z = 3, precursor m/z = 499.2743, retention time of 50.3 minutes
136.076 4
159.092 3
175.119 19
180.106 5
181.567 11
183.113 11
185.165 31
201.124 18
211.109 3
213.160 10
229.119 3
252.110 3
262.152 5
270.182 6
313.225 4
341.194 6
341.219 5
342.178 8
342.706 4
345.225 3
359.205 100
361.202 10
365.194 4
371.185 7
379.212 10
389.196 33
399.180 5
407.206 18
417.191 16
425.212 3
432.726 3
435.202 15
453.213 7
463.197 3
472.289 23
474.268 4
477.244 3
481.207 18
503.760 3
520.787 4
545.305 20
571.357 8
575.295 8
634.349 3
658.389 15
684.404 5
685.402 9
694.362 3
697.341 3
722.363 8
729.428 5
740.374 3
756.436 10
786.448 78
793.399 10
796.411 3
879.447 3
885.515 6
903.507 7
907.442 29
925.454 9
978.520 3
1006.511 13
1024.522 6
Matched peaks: 175.119 = y1 +R, 262.152 = y2 +S, 359.205 = y3 +P, 180.106 = y3^2, 472.289 = y4 +I, 571.357 = y5 +V, 685.402 = y6 +N, 756.436 = y7 +A, 903.507 = y8 +F, 520.787 = y9^2 +H, 634.349 = y11^2 +LN, 229.119 = b2 +EV, 740.374 = b6, 925.454 = b8 +AN, 1024.522 = b9 +V, 341.194 = y3-18, 342.178 = y3-17, 211.109 = b2-18, 575.295 = b5-18, 722.363 = b6-18, 793.399 = b7-18, 907.442 = b8-18, 1006.511 = b9-18, 503.760 = b9-18^2, 201.124 = a2, 252.110 = int. NH, 365.194 = int. LNH, 399.180 = int. NHF
Proposed peptide: EVLNHFANVIPSR
Posterior probability: 99%
Modifications: none
Elemental formula: C67H106N20O19
Calculated monoisotopic mass: 1494.7943 Da
Mass error: +4.5 ppm
Bonds covered: 10 of 12
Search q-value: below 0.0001
Protein: Small ribosomal subunit protein mS47 (EHD3, P28817)
Location: 460-472
Taxon: Saccharomyces cerevisiae
Precursor neutral mass: 1494.801 Da
Probably mixed in: LVGAIAELGR (2+), giving 213.160 = b2, 270.182 = b3, 341.219 = b4, 345.225 = y3, 474.268 = y4, 545.305 = y5, 658.389 = y6, 729.428 = y7, 786.448 = y8, 885.515 = y9

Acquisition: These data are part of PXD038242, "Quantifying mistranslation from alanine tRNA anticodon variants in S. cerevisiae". organism=Saccharomyces cerevisiae. Recorded for this sample: material: cells; medium: medium lacking leucine and uracil. The proteins had been digested by trypsin. Instrument: Orbitrap Eclipse, HCD.